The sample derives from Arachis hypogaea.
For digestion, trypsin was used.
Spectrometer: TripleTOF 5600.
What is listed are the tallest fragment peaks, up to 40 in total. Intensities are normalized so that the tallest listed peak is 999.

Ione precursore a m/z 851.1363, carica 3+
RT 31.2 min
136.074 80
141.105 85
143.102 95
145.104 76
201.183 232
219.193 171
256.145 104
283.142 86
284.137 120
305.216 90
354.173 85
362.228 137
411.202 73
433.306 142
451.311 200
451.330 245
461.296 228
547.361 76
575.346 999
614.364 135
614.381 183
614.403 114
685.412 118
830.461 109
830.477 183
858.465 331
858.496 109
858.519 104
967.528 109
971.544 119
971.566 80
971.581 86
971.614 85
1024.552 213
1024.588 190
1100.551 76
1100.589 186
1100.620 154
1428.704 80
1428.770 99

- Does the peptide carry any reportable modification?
  Yes, it carries an iTRAQ 8-plex tag on the N-terminus and an iTRAQ 8-plex tag on K19.

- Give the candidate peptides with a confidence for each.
  [iTRAQ8plex]-GVNPWIEVDGGVGPANAYK[iTRAQ8plex], almost certain

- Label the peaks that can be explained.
  451.311 is y1, 614.381 is y2, 685.412 is y3, 967.528 is y6, 1024.588 is y7, 362.228 is b1, 461.296 is b2, 575.346 is b3, 858.465 is b5, 971.566 is b6, 1100.589 is b7, 1428.770 is b11, 433.306 is a2, 547.361 is a3, 830.477 is a5, 284.137 is int(PW), 354.173 is int(PANA), 136.074 is immonium Y